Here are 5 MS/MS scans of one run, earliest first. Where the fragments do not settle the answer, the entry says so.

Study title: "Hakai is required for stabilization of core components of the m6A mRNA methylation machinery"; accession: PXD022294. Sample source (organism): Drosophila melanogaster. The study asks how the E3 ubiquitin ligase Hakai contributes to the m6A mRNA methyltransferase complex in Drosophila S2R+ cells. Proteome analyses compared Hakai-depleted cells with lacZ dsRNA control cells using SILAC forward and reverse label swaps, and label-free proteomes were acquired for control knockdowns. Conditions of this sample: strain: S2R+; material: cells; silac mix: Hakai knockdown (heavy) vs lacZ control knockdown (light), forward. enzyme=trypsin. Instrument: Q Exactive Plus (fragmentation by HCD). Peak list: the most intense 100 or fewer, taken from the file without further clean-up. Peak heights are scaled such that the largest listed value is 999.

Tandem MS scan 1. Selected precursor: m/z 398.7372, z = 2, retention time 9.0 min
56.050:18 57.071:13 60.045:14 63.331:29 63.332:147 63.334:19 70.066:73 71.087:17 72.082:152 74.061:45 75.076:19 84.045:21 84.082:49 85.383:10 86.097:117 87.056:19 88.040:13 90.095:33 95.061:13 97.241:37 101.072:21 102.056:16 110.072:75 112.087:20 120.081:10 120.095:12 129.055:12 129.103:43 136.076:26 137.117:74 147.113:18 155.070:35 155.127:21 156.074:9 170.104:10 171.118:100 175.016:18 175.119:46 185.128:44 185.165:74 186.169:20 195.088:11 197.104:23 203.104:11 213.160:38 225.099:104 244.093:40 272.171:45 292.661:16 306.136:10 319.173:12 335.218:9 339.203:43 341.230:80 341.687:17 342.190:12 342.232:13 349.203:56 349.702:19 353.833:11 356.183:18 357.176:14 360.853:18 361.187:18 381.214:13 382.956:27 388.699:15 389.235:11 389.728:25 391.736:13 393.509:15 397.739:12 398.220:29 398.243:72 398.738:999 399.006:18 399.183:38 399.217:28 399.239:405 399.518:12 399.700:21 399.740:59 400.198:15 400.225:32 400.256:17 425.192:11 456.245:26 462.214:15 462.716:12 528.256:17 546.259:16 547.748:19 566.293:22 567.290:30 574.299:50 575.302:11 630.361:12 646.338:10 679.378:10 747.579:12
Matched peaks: no ion series assigned
Candidates, best first: no confident match

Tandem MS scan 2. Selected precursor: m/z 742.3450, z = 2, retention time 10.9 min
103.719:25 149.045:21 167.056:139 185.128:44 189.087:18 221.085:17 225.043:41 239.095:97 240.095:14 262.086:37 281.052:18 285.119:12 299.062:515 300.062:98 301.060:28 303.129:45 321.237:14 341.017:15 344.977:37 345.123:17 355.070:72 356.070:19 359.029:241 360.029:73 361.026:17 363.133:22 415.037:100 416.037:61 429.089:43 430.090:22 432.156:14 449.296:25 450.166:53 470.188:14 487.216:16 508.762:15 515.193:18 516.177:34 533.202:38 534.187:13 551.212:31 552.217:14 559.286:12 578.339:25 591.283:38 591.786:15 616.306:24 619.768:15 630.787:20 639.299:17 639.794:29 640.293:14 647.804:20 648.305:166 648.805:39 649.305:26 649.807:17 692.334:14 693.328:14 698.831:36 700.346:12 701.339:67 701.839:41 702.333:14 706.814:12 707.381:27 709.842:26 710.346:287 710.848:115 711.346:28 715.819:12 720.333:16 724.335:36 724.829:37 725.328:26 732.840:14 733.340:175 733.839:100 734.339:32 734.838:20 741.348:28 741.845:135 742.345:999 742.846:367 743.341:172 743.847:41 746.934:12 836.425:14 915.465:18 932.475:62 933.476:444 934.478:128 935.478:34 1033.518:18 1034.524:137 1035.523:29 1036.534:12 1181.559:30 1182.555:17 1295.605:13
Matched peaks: no ion series assigned
Candidates, best first: unidentified

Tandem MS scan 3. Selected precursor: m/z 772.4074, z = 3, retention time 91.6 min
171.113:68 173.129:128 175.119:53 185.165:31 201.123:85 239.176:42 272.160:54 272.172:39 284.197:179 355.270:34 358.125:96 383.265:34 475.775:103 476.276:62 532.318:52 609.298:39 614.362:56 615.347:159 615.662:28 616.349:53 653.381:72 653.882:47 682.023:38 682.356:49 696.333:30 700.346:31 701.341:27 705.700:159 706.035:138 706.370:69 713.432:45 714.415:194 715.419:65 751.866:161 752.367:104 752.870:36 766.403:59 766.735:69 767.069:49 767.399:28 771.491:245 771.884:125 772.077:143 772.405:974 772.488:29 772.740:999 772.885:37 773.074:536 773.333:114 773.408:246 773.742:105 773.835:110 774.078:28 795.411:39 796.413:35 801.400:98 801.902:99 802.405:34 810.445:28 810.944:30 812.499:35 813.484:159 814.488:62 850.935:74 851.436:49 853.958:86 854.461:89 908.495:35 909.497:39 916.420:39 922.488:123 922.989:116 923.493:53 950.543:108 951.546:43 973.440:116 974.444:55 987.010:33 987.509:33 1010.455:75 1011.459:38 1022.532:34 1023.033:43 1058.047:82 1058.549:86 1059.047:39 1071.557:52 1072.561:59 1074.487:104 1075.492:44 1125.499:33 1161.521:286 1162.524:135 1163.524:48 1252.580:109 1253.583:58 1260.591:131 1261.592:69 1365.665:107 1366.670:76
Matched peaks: no ion series assigned
Candidates, best first: unidentified
Some peaks fit a peptide that may have been co-isolated: VAIVSTGSELC[Nethylmaleimide]SPR (2+, m/z 772.40): b2 at 171.113, y1 at 175.119, y2 at 272.172, b3 at 284.197, b4 at 383.265, y5 at 700.346, y7 at 916.420, y8 at 973.440, y9 at 1074.487, y10 at 1161.521, y11 at 1260.591

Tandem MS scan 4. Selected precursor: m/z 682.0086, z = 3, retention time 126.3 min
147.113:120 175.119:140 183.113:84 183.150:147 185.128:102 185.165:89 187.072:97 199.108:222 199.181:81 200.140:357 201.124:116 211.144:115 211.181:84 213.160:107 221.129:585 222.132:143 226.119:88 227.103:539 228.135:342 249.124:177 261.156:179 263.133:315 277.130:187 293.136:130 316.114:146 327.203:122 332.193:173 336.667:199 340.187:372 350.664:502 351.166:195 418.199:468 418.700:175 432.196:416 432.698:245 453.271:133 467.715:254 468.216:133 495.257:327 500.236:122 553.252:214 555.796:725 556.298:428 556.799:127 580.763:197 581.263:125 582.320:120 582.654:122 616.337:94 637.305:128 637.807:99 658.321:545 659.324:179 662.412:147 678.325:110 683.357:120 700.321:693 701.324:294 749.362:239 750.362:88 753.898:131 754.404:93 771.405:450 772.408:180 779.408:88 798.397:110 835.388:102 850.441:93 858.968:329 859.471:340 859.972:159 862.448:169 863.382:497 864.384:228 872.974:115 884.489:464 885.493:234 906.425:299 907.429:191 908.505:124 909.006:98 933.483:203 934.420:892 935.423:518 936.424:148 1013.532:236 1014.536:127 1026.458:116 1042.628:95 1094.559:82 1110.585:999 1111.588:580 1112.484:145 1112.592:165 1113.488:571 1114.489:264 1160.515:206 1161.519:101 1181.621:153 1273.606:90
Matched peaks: no ion series assigned
Candidates, best first: unassigned

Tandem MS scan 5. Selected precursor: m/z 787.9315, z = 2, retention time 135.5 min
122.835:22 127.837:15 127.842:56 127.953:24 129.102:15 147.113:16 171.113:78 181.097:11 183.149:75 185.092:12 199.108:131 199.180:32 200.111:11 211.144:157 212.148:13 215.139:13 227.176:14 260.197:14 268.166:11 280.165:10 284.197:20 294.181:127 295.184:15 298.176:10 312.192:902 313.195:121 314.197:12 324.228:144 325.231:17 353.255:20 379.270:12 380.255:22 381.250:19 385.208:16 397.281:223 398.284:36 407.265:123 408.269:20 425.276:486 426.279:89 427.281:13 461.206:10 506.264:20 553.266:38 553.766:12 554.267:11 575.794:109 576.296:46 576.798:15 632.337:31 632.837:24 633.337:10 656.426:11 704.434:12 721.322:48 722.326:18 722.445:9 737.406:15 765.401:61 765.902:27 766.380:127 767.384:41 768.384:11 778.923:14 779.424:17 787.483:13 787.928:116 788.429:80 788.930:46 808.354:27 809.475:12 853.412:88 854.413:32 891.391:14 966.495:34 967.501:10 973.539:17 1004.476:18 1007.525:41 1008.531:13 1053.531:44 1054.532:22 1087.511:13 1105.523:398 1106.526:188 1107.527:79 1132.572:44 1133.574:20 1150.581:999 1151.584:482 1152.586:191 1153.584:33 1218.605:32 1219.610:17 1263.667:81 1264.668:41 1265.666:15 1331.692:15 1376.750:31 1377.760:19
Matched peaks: no ion series assigned
Candidates, best first: no reliable match